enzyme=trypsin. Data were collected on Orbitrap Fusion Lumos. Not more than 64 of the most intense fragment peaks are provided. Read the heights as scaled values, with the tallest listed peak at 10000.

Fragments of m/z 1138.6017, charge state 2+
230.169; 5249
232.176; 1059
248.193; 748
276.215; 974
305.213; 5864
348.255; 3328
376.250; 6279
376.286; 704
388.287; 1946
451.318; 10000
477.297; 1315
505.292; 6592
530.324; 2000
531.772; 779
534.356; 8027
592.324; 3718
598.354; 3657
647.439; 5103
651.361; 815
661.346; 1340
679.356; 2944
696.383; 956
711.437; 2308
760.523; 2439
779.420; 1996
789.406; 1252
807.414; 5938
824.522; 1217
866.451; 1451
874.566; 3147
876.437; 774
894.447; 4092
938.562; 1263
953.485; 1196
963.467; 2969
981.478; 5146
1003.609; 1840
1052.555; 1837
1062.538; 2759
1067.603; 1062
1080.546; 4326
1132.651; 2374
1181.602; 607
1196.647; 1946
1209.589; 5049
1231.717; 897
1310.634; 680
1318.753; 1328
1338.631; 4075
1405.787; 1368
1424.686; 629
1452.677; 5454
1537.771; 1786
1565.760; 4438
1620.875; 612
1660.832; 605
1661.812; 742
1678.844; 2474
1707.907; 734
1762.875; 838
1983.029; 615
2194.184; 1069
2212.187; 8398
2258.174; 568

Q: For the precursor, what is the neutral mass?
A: That works out to 2275.189 Da: (m/z − 1.00728) × 2.

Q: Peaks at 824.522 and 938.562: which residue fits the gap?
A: Subtraction gives 114.040, which matches the residue mass of asparagine (N) (114.043).

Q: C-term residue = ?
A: Lysine [K].

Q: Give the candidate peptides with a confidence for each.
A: (tmtpro)-AESSQSSVEENLLM(ox)K(tmtpro)
Est. probability: 0.99

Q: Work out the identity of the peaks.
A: 305.213 = cleaved tag, 348.255 = a1, 376.250 = b1, 451.318 = y1, 477.297 = a2, 505.292 = b2, 534.356 = y2-CH4SO, 592.324 = b3, 598.354 = y2, 647.439 = y3-CH4SO, 651.361 = a4, 661.346 = b4-H2O, 679.356 = b4, 711.437 = y3, 760.523 = y4-CH4SO, 779.420 = a5, 789.406 = b5-H2O, 807.414 = b5, 824.522 = y4, 866.451 = a6, 874.566 = y5-CH4SO, 876.437 = b6-H2O, 894.447 = b6, 938.562 = y5, 953.485 = a7, 963.467 = b7-H2O, 981.478 = b7, 1003.609 = y6-CH4SO, 1052.555 = a8, 1062.538 = b8-H2O, 1067.603 = y6, 1080.546 = b8, 1132.651 = y7-CH4SO, 1196.647 = y7, 1209.589 = b9, 1231.717 = y8-CH4SO, 1310.634 = a10, 1318.753 = y9-CH4SO, 1338.631 = b10, 1405.787 = y10-CH4SO, 1424.686 = a11, 1452.677 = b11, 1537.771 = a12, 1565.760 = b12, 1620.875 = y12-CH4SO, 1660.832 = b13-H2O, 1661.812 = b13-NH3, 1678.844 = b13, 1707.907 = y13-CH4SO

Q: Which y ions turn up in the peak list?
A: y1, y2, y3, y4, y5, y6 and y7.

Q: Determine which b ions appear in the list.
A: b1, b2, b3, b4, b5, b6, b7, b8, b9, b10, b11, b12 and b13.